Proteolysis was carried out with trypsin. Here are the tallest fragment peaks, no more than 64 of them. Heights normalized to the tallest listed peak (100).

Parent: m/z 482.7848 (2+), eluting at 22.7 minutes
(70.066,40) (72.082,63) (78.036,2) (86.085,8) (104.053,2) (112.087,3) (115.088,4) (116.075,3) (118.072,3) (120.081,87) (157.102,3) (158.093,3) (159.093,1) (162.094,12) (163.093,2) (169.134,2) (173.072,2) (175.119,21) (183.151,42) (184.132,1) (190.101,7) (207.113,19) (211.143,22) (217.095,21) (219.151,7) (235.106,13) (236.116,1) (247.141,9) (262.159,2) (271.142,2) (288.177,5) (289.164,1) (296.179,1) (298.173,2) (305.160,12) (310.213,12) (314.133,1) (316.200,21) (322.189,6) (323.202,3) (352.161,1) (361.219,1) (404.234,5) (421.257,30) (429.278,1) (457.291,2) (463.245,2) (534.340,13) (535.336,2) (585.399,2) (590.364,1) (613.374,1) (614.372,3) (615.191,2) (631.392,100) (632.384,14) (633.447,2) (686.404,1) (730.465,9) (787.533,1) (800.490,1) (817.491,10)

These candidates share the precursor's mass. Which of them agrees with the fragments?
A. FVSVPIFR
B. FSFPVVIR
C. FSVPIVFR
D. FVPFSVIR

Choice C (FSVPIVFR). b and y ions matched to peaks: 6 for A, 4 for B, 9 for C and 3 for D.

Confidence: 99%
Ions assigned: 70.066 = Imm-P; 72.082 = Imm-V; 112.087 = Imm-R-NH3; 120.081 = Imm-F; 158.093 = y1-NH3+; 175.119 = y1+; 183.151 = internal PI-CO; 207.113 = a2+; 211.143 = internal PI; 217.095 = b2-H2O+; 219.151 = internal VF-CO; 235.106 = b2+; 247.141 = internal VF; 305.160 = y2-NH3+; 310.213 = internal VPI; 316.200 = y5++; 322.189 = y2+; 404.234 = y3-NH3+; 421.257 = y3+; 534.340 = y4+; 535.336 = y4+ isotope; 614.372 = y5-NH3+; 631.392 = y5+; 632.384 = y5+ isotope; 730.465 = y6+; 817.491 = y7+